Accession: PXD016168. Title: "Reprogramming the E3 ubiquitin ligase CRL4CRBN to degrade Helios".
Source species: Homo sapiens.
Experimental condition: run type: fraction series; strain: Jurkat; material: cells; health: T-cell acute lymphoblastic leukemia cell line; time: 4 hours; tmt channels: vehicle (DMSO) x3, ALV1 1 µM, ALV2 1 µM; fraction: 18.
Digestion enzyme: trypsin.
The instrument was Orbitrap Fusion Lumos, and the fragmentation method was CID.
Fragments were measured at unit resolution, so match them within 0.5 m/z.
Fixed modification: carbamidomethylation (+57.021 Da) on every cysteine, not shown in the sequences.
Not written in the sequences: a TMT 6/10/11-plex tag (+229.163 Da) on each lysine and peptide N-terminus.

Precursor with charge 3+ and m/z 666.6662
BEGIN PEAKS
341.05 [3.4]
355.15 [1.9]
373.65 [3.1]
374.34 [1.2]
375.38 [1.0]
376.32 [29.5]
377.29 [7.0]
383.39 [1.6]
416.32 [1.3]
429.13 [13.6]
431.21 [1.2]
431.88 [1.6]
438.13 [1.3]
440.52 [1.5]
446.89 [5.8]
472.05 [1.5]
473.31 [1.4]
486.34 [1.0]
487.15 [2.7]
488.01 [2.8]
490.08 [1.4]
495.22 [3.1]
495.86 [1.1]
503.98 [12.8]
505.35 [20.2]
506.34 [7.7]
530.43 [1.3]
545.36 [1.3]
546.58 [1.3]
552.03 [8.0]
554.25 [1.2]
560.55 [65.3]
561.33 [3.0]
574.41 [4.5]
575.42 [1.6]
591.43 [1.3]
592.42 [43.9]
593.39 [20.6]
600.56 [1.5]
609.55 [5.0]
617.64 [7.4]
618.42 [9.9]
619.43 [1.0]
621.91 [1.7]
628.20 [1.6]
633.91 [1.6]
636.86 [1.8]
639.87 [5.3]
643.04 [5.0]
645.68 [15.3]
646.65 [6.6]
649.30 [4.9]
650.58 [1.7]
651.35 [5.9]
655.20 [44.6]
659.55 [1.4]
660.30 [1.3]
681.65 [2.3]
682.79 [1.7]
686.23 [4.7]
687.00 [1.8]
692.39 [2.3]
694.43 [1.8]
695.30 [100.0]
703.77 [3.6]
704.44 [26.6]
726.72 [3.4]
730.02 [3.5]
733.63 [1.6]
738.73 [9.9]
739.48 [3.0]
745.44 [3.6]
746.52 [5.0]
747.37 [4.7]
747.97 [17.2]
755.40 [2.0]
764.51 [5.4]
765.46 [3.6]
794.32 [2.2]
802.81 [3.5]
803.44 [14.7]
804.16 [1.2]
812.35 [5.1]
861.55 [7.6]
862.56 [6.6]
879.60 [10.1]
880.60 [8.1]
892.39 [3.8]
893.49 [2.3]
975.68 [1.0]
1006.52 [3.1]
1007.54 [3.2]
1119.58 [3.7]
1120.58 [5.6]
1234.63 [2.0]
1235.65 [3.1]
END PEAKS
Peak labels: 376.32: y1 | 505.35: y2 | 592.42: y3 | 764.51: y5 | 879.60: y6 | 745.44: b5 | 892.39: b6 | 1006.52: b7 | 503.98: b7++ | 1119.58: b8 | 560.55: b8++ | 574.41: y3-H2O | 746.52: y5-H2O | 861.55: y6-H2O | 1235.65: y9-H2O | 695.30: b11-H2O++ | 377.29: y1 isotope | 506.34: y2 isotope | 575.42: y3-H2O isotope | 593.39: y3 isotope | 893.49: b6 isotope
Best candidate: GESNQM(ox)NLDTASEK
ID confidence: 99%
PTMs: oxidation on M6; Mass error: -0.5 ppm; Cleavages seen: 8 of 13; From protein: E3 ubiquitin-protein ligase RING2 (RNF2, Q99496); Residues: 276-289; Species: Homo sapiens; Observed mass: 1996.977 Da; Residues the ladder does not order: G1-Q5, T10-A11